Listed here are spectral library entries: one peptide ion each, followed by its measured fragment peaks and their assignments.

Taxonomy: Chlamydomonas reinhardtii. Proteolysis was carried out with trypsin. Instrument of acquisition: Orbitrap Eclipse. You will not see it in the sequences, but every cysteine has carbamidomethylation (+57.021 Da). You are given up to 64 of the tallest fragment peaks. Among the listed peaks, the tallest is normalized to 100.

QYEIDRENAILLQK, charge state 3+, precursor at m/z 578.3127
1135.665 = 3.64%, 1134.661 = 3.43%, 1102.481 = 5.71% "b(9)-NH3+", 1063.625 = 13.77%, 1031.443 = 2.69% "b(8)-NH3+", 829.514 = 8.00%
815.481 = 3.23%, 814.477 = 2.61%, 802.936 = 3.52% "y(13)++", 766.437 = 39.18%, 765.935 = 35.86%, 758.477 = 7.48%
721.404 = 14.51% "y(12)++", 720.878 = 2.60% "b(12)-H2O++", 717.911 = 10.85%, 717.410 = 9.71%, 712.894 = 2.43% "y(12)-NH3++", 685.461 = 2.48% "y(6)+"
681.890 = 7.99%, 673.386 = 2.48%, 664.336 = 6.95% "b(11)-H2O++", 656.883 = 14.94% "y(11)++", 648.371 = 2.89% "y(11)-NH3++", 617.370 = 3.55%
614.424 = 4.71% "y(5)+", 607.794 = 5.27% "b(10)-H2O++", 602.387 = 2.50%, 600.341 = 13.61% "y(10)++", 591.828 = 2.52% "y(10)-NH3++", 572.309 = 66.31% "parent-H2O+++"
568.337 = 4.30%, 567.836 = 3.59%, 566.635 = 2.48%, 551.252 = 3.56% "b(9)-H2O++", 532.317 = 7.03%, 515.733 = 2.31% "b(8)-H2O++"
511.294 = 100.00%, 510.960 = 75.29%, 501.340 = 13.04% "y(4)+", 483.791 = 2.77%, 468.245 = 5.76%, 404.146 = 3.63% "b(3)-NH3+"
397.209 = 5.78%, 388.256 = 6.52% "y(3)+", 387.201 = 2.93%, 369.214 = 2.35%, 351.682 = 8.18%, 337.685 = 3.32%
300.156 = 3.31%, 298.140 = 8.06%, 275.172 = 3.62% "y(2)+", 275.103 = 3.63% "b(2)-NH3+", 264.134 = 4.91% "a(2)+", 258.145 = 3.41% "y(2)-NH3+"
257.161 = 2.40% "y(2)-H2O+", 247.108 = 13.02%, 246.124 = 2.51%, 242.150 = 2.60%, 235.119 = 2.37%, 201.123 = 11.88%
181.518 = 5.29%, 181.513 = 2.68%, 173.129 = 38.50%, 169.097 = 9.46%
How sure: almost certain